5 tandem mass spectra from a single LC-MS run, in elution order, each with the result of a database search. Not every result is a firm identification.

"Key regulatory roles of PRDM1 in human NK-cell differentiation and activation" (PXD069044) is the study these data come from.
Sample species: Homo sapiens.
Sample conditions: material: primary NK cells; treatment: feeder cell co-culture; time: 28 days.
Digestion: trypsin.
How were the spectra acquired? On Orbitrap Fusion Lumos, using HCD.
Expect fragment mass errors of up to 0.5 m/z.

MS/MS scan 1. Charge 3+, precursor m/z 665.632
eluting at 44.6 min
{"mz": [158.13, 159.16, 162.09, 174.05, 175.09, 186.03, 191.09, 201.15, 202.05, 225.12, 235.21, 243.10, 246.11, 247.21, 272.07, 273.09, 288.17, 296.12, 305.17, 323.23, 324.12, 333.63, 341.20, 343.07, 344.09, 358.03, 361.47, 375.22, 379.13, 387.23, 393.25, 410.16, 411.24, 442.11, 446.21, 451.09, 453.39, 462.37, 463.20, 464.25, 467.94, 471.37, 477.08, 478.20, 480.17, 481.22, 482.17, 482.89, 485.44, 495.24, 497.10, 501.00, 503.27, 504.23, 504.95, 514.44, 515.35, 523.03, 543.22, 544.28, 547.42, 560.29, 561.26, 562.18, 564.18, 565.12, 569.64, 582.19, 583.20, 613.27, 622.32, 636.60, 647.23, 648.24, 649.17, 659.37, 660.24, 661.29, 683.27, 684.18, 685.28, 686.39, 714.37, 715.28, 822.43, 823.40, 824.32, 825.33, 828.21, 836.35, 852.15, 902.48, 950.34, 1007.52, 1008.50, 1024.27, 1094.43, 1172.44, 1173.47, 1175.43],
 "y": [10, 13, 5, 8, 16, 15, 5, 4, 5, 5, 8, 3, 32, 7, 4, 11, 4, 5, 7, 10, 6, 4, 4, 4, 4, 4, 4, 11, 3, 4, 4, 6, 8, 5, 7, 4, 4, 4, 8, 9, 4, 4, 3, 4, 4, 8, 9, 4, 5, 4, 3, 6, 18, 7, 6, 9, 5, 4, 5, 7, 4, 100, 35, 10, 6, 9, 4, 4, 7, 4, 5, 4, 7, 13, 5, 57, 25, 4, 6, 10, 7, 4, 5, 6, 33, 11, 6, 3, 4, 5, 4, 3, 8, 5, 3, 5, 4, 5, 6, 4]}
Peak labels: 158.13: y1-NH3 | 159.16: imm(W) | 175.09: y1 | 375.22: b3 | 659.37: precursor-H2O³⁺
Leading candidate: MDQEGGGDGQKAPSFQWR isolated at M+1 [high]

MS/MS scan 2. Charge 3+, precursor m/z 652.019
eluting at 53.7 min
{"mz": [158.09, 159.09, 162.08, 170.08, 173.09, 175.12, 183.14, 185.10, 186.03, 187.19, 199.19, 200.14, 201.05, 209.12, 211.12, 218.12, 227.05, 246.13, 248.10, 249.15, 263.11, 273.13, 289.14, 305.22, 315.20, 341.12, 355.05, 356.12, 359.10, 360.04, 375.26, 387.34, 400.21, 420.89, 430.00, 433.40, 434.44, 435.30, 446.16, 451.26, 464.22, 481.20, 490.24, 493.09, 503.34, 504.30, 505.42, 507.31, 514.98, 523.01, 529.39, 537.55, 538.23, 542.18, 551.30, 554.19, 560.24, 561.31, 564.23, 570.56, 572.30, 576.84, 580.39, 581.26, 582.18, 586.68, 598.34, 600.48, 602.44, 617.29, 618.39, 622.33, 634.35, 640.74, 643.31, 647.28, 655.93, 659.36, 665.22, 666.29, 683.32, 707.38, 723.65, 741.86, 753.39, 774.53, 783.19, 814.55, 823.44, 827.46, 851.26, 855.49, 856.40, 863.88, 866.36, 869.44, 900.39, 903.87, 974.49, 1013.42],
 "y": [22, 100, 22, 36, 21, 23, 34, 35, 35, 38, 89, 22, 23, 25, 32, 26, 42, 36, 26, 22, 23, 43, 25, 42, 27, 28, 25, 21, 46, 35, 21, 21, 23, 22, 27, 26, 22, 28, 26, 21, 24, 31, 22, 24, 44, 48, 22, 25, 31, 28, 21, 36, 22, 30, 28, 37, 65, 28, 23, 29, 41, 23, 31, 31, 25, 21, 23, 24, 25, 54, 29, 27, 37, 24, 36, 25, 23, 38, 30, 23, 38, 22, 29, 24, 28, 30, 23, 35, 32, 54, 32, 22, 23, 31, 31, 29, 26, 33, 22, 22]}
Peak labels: 199.19: a2 | 209.12: b2-H2O | 218.12: y2 | 227.05: b2 | 305.22: y3 | 359.10: a3 | 490.24: b8²⁺ | 504.30: y5 | 505.42: y5 M+1 | 564.23: b9²⁺ | 617.29: y6 | 643.31: b5 | 655.93: y12²⁺ | 827.46: y8 | 863.88: y15²⁺ | 903.87: b16²⁺ | 974.49: y9
Leading candidate: LLC(+57.02)QQHAQFPIIAQSAK isolated at M+1 [very high]

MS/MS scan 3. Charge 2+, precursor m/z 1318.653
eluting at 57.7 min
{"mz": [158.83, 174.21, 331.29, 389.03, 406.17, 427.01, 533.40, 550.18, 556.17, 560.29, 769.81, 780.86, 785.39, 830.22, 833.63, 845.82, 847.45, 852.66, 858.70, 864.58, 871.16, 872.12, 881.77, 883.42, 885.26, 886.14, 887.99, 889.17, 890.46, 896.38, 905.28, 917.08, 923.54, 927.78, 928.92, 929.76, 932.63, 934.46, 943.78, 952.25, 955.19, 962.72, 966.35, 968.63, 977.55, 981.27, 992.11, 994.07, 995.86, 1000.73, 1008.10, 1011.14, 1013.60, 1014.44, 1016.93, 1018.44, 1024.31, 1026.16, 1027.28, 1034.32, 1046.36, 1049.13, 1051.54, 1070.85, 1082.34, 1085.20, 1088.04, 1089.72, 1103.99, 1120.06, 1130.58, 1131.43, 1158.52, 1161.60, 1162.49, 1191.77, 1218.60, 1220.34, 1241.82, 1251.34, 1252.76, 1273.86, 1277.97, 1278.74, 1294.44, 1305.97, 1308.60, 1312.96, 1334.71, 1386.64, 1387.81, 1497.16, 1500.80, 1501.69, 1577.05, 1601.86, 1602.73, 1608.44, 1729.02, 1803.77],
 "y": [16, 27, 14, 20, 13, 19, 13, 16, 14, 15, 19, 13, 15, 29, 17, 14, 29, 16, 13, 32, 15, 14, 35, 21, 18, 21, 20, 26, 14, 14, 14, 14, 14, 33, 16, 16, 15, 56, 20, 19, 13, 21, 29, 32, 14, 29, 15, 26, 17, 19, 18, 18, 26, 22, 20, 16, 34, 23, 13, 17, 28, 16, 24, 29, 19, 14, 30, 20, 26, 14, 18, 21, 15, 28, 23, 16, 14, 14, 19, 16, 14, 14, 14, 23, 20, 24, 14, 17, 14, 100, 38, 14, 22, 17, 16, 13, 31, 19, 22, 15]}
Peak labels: 560.29: y5 | 847.45: y8 | 934.46: y9 | 1034.32: b11 | 1161.60: y12 | 1162.49: y12 M+1 | 1386.64: y14 | 1387.81: y14 M+1 | 1500.80: y15 | 1501.69: y15 M+1 | 1601.86: y16 | 1602.73: b17
Leading candidate: SSSLSAANTSQTNPQGAVSSTVSGLQR isolated at M+1 [moderate]

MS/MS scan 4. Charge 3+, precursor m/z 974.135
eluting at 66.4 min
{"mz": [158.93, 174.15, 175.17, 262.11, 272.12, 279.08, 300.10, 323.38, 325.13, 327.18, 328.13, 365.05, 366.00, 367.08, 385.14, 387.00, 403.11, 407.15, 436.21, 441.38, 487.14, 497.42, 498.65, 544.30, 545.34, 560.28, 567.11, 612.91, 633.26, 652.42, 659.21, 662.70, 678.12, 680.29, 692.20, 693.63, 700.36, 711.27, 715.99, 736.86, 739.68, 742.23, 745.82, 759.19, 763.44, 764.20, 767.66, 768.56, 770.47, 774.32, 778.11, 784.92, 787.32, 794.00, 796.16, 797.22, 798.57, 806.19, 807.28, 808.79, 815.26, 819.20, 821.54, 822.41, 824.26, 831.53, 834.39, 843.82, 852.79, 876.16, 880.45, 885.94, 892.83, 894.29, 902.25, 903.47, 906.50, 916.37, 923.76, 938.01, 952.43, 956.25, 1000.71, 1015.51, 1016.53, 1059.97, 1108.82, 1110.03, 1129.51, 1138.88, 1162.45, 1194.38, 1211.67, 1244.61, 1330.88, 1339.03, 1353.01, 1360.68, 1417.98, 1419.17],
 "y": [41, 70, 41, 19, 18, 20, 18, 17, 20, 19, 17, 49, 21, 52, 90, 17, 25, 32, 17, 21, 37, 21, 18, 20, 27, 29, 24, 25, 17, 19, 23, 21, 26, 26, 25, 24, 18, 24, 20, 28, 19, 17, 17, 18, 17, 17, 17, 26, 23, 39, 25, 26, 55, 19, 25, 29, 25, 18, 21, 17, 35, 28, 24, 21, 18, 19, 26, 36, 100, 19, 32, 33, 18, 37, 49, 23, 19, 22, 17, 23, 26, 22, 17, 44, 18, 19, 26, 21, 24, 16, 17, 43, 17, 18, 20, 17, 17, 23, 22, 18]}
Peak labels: 385.14: b3-H2O | 403.11: b3 | 487.14: b8²⁺ | 544.30: y4 | 659.21: y5 | 736.86: y12²⁺ | 787.32: y6 | 1015.51: y8 | 1016.53: y8 M+1 | 1138.88: y19²⁺ | 1244.61: y10 | 1339.03: y22²⁺ | 1360.68: b11
Leading candidate: IEC(+57.02)LQGDRDLC(+57.02)SLDTQDLQDQLKR isolated at M+1 [very high]

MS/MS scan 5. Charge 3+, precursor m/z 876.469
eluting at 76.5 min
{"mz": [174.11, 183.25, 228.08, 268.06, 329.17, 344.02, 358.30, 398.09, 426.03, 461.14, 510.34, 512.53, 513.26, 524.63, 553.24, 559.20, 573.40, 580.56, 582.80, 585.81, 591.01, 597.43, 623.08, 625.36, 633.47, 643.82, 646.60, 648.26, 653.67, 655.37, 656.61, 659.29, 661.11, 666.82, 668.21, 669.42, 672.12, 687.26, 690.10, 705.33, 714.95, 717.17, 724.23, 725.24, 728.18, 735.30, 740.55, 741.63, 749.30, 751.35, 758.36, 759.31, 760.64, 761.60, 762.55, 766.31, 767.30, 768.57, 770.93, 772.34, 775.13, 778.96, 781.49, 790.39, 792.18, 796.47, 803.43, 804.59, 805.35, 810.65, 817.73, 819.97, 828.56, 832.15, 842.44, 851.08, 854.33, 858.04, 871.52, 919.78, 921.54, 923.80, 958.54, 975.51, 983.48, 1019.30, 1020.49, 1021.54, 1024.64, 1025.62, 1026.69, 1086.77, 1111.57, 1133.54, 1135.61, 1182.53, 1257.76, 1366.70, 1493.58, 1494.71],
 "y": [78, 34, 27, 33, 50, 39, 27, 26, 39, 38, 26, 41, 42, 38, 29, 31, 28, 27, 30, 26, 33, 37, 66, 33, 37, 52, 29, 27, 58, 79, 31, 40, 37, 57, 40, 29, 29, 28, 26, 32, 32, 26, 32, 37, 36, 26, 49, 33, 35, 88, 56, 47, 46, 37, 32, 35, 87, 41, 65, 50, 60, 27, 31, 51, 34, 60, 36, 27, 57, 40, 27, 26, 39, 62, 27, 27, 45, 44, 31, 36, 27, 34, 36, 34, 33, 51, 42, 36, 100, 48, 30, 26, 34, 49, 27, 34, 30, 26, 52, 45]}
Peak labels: 461.14: b8²⁺ | 655.37: y12²⁺ | 659.29: b12²⁺ | 758.36: b7 or b14²⁺ | 767.30: y7 | 921.54: b8 or b17-H2O²⁺ | 1024.64: y9 | 1025.62: y9 M+1 | 1111.57: y10 | 1133.54: b10 | 1493.58: y14 | 1494.71: y14 M+1
Leading candidate: KTAQDTLYVLPSPTSPC(+57.02)PSPVLVR isolated at M+1 [moderate]